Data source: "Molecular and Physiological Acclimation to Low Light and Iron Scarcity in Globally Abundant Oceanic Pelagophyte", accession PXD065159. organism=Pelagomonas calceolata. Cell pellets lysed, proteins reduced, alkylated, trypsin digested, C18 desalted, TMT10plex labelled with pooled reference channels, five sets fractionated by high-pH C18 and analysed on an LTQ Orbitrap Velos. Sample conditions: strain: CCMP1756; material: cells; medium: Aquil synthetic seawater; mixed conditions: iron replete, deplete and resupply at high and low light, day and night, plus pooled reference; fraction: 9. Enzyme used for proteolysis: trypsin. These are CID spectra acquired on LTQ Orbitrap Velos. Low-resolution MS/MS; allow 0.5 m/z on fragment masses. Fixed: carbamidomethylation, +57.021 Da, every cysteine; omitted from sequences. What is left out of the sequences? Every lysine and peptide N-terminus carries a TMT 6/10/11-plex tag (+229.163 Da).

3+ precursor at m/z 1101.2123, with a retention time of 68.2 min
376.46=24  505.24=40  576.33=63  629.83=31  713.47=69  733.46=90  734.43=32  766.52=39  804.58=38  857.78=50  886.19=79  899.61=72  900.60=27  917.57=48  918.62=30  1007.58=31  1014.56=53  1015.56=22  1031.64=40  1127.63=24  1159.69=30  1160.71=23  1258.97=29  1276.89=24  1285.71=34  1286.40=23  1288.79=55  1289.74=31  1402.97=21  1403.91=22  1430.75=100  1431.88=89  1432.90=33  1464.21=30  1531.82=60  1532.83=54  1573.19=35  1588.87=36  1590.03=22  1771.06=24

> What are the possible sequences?
1. QIFDALNQENEGPSVGDMLDWHAEK [0.99]

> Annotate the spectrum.
* 376.46 = y1
* 505.24 = y2
* 576.33 = y3
* 629.83 = y8++
* 713.47 = y4
* 733.46 = b4
* 734.43 = b4 M+1
* 804.58 = b5
* 857.78 = y13++
* 886.19 = y14++
* 899.61 = y5
* 917.57 = b6
* 918.62 = b6 M+1
* 1007.58 = y16++
* 1014.56 = y6
* 1015.56 = y6 M+1
* 1031.64 = b7
* 1127.63 = y7
* 1159.69 = b8
* 1160.71 = b8 M+1
* 1276.89 = y21-NH3++
* 1286.40 = b21-H2O++
* 1288.79 = b9
* 1289.74 = b9 M+1
* 1430.75 = y10
* 1431.88 = y10 M+1
* 1531.82 = b11
* 1532.83 = b11 M+1
* 1588.87 = b12
* 1590.03 = b12 M+1
* 1771.06 = y14

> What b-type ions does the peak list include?
b4, b5, b6, b7, b8, b9, b11 and b12.